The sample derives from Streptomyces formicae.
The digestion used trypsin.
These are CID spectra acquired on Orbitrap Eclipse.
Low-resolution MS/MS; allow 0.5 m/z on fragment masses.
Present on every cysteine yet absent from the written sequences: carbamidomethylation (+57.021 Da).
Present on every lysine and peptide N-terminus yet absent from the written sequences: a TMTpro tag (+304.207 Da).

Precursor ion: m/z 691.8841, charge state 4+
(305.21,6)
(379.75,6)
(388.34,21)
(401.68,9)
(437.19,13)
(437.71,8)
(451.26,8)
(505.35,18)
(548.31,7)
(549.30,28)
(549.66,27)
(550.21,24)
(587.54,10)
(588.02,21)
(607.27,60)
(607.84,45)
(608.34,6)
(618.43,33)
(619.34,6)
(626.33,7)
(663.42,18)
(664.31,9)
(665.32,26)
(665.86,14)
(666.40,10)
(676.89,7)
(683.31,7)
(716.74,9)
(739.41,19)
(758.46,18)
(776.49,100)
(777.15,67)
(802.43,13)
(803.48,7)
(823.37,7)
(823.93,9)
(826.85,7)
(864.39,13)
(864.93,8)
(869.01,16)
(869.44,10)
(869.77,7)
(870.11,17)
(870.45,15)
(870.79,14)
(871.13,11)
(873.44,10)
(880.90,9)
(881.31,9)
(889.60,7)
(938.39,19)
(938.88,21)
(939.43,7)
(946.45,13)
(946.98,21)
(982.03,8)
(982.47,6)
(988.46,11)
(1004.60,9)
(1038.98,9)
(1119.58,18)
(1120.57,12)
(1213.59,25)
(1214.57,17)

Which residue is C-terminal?
Arginine (R).

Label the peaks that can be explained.
401.68 is y6++; 437.19 is y7++; 451.26 is y3; 505.35 is b2; 607.27 is y10++; 618.43 is b3; 619.34 is b3 iso1; 665.32 is y5; 758.46 is b5-H2O; 776.49 is b5 or b9++; 802.43 is y6; 803.48 is y6 iso1; 823.93 is y11++; 864.39 is b18+++; 873.44 is y7; 880.90 is y12++; 889.60 is b6; 938.88 is y13++; 946.98 is b12++; 982.03 is b13++; 988.46 is y8; 1004.60 is b7; 1038.98 is y15++; 1119.58 is b8; 1120.57 is b8 iso1; 1213.59 is y10; 1214.57 is y10 iso1

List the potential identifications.
TVIASLDDKPQDAHDVYLR
ID confidence: near certain, 99%
Not ruled out: n/a

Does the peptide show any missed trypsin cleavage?
No.

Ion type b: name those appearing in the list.
b2, b3, b6, b7, b8, b12, b13 and b18.

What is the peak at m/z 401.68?
Ion y6++ is the peak at m/z 401.68: the last 6 residues (HDVYLR), charge 2+.